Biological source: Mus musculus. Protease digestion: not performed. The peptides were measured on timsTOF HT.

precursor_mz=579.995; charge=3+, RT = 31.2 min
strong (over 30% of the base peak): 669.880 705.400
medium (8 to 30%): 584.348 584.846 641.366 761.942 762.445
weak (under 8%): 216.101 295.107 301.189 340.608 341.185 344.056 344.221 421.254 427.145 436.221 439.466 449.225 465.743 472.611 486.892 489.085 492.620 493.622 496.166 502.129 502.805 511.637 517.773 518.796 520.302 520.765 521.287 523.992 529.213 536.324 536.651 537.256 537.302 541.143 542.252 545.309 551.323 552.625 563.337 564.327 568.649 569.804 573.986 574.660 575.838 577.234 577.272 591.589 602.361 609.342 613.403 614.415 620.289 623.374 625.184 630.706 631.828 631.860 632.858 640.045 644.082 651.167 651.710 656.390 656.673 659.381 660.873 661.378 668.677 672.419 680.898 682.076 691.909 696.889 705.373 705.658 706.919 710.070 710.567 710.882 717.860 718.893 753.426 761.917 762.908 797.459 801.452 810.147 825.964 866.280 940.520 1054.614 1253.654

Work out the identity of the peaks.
[(801.452, "y6"), (584.348, "y10^2"), (641.366, "y11^2"), (669.880, "y12^2"), (705.400, "y13^2"), (761.942, "y14^2"), (797.459, "y15^2"), (825.964, "y16^2"), (216.101, "b3"), (940.520, "y8-17"), (575.838, "y10-17^2"), (632.858, "y11-17^2"), (660.873, "y12-18^2"), (661.378, "y12-17^2"), (696.889, "y13-17^2"), (753.426, "y14-17^2"), (573.986, "precursor-18^3"), (584.846, "y10^2 13C"), (762.445, "y14^2 13C")]

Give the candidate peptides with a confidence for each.
#1 SGAIAGNPLGVDRELLR | 99%

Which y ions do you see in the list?
y6, y10, y11, y12, y13, y14, y15 and y16.

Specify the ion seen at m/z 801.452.
What appears at m/z 801.452 is y6, namely the last 6 residues (DRELLR), charge 1+.

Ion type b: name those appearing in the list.
b3.

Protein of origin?
Argininosuccinate lyase (Asl, Q91YI0), residues 201 to 217.